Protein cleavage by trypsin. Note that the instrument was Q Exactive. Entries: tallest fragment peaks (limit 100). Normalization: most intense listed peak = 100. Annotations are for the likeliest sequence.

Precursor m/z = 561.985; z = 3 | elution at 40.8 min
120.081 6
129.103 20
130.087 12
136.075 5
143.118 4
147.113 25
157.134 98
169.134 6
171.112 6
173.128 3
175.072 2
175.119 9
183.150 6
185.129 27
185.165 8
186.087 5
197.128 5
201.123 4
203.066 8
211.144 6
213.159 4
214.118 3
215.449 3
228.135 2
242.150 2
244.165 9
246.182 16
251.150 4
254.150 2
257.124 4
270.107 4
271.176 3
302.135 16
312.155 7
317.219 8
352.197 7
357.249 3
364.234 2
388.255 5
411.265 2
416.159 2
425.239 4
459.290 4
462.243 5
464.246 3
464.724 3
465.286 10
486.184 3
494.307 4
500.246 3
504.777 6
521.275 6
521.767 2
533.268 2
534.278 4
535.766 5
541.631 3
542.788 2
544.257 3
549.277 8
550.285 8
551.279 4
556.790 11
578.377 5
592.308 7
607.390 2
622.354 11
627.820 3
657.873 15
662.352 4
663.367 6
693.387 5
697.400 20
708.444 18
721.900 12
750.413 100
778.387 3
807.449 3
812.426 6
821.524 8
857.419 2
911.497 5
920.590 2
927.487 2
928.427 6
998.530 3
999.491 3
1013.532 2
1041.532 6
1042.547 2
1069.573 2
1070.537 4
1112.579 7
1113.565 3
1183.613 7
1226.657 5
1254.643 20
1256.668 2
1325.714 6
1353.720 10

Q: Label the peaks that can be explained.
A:
| m/z | ion |
|---|---|
| 147.11 | y1 +K |
| 246.18 | y2 +V |
| 317.22 | y3 +A |
| 388.26 | y4 +A |
| 459.29 | y5 +A |
| 622.35 | y12²⁺ |
| 657.87 | y13²⁺ +A |
| 693.39 | y14²⁺ +A |
| 721.90 | y15²⁺ +G |
| 750.41 | y16²⁺ +G |
| 185.13 | b2 +AL |
| 242.15 | b3 +G |
| 1041.53 | b11 |
| 521.28 | b11²⁺ |
| 1112.58 | b12 +A |
| 556.79 | b12²⁺ |
| 129.10 | y1-H2O |
| 130.09 | y1-NH3 |
| 352.20 | b5-H2O |
| 157.13 | a2 |
| 1013.53 | a11 |
| 143.12 | LG-CO internal |
| 171.11 | LG internal |
| 173.13 | SL-CO internal |
| 186.09 | GGA internal |
| 201.12 | SL internal |
| 214.12 | AAA internal |
| 228.14 | LGG internal |
| 257.12 | GGAA internal |

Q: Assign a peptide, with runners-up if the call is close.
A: ALGGAASLDREAIAAAVK
Assignment confidence: 99%
Competing matches: -
Likely co-fragmented peptide: SDVITIHLPK, charge 2, m/z 561.83; its peaks: b2 203.07, y2 244.17, b3 302.14, y3 357.25, y4 494.31, y5 607.39, y6 708.44, y7 821.52, y8 920.59